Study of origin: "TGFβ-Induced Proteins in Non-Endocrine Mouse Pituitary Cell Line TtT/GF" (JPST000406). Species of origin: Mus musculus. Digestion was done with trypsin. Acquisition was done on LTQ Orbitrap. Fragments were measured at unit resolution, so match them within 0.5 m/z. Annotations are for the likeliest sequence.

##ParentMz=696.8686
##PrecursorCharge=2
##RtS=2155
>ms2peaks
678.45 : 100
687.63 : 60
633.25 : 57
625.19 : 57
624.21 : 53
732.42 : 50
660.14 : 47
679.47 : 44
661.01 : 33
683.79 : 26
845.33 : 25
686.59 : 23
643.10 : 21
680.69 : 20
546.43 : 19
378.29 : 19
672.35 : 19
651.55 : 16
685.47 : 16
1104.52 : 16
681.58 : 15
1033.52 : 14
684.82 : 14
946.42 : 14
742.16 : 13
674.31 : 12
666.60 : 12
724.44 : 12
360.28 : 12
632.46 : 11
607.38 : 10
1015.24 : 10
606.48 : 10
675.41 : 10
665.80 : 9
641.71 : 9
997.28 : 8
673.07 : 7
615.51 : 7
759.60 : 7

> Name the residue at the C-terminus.
It is lysine (K).

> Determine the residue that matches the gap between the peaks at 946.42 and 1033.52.
The separation is 87.10, consistent with serine (S) at residue mass 87.03.

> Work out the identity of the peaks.
| m/z | ion |
|---|---|
| 378.29 | y4 |
| 546.43 | y6 |
| 615.51 | y7-H2O |
| 633.25 | y7 |
| 643.10 | b6-H2O |
| 687.63 | precursor-H2O^2 |
| 732.42 | y8 |
| 742.16 | b7-H2O |
| 845.33 | y9 |
| 946.42 | y10 |
| 997.28 | b10-H2O |
| 1015.24 | b10 |
| 1033.52 | y11 |
| 1104.52 | y12 |

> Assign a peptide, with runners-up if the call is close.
{"C(cam)QASTIVSPAPGAK(+6)": "99%"}

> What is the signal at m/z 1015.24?
m/z 1015.24 is assigned as b10, that is, the first 10 residues (CQASTIVSPA), charge 1+.

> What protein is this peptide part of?
Eukaryotic translation initiation factor 2D (Eif2d, Q61211), residues 515 to 528.

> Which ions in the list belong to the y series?
y4, y6, y7, y8, y9, y10, y11 and y12.

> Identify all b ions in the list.
b10.